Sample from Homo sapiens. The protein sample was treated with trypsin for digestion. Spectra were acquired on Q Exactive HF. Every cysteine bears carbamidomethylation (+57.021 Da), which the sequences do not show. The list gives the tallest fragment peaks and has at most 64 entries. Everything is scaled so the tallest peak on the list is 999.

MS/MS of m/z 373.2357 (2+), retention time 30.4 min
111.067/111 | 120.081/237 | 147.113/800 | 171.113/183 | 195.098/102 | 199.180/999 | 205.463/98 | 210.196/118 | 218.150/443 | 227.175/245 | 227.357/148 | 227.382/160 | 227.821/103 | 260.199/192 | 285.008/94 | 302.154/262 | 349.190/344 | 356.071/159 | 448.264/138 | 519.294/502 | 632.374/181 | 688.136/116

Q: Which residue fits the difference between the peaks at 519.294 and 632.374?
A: The distance between the peaks is 113.080, which fits the residue mass of leucine or isoleucine (L/I), 113.084.

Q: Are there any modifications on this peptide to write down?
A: No modifications to list.

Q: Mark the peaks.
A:
147.113	y1
218.150	y2
349.190	y3
519.294	y5
632.374	y6
227.175	b2
199.180	a2
171.113	int AV
302.154	int AVM

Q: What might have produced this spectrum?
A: IIAVMAK (near certain, 99%)

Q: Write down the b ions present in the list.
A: b2.

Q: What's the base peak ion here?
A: What appears at m/z 199.180 is a2, namely the first 2 residues (II), charge 1+, minus CO.

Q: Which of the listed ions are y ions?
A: y1, y2, y3, y5 and y6.